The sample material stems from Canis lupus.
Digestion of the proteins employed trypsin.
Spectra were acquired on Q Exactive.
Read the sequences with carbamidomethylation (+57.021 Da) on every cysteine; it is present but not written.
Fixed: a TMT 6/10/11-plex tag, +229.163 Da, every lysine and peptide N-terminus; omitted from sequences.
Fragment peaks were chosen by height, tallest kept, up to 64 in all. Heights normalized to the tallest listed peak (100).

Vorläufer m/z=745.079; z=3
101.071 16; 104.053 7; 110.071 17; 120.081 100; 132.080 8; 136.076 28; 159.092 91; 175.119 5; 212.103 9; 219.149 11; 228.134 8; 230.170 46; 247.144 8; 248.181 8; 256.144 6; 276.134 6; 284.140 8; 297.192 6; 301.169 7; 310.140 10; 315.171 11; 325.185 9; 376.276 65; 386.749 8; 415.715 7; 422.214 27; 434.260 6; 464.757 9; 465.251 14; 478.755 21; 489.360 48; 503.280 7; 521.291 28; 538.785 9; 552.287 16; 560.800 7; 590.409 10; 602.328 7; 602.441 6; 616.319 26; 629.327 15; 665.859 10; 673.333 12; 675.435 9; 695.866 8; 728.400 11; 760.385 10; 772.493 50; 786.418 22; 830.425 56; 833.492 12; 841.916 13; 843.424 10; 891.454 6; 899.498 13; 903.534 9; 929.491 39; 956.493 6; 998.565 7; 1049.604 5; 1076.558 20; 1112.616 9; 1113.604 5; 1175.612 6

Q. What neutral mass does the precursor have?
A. Mass (neutral) 2232.215 Da, computed as (m/z − 1.00728) × 3.

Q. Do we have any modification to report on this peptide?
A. Yes, as follows: deamidation on N5.

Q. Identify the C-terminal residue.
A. Lysine, K.

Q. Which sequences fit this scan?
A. DFHVN[+0.9840]LFQVMPWLK [firm]

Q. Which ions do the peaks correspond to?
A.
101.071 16 imm Q; 104.053 7 imm M; 110.071 17 imm H; 120.081 100 imm F; 132.080 8 ?; 136.076 28 ?; 159.092 91 imm W; 175.119 5 ?; 212.103 9 ?; 219.149 11 ?; 228.134 8 QV internal; 230.170 46 cleaved tag; 247.144 8 ?; 248.181 8 ?; 256.144 6 PW-CO internal; 276.134 6 FQ internal; 284.140 8 PW internal; 297.192 6 ?; 301.169 7 ?; 310.140 10 ?; 315.171 11 b3++; 325.185 9 ?; 376.276 65 y1+; 386.749 8 y4++; 415.715 7 ?; 422.214 27 b5++; 434.260 6 ?; 464.757 9 ?; 465.251 14 ?; 478.755 21 b6++; 489.360 48 y2+; 503.280 7 ?; 521.291 28 ?; 538.785 9 ?; 552.287 16 b7++; 560.800 7 ?; 590.409 10 ?; 602.328 7 ?; 602.441 6 ?; 616.319 26 b8++; 629.327 15 b3+; 665.859 10 b9++; 673.333 12 ?; 675.435 9 y3+; 695.866 8 ?; 728.400 11 b4+; 760.385 10 ?; 772.493 50 y4+; 786.418 22 ?; 830.425 56 ?; 833.492 12 ?; 841.916 13 ?; 843.424 10 b5+; 891.454 6 ?; 899.498 13 ?; 903.534 9 y5+; 929.491 39 b13++; 956.493 6 b6+; 998.565 7 ?; 1049.604 5 ?; 1076.558 20 ?; 1112.616 9 ?; 1113.604 5 ?; 1175.612 6 ?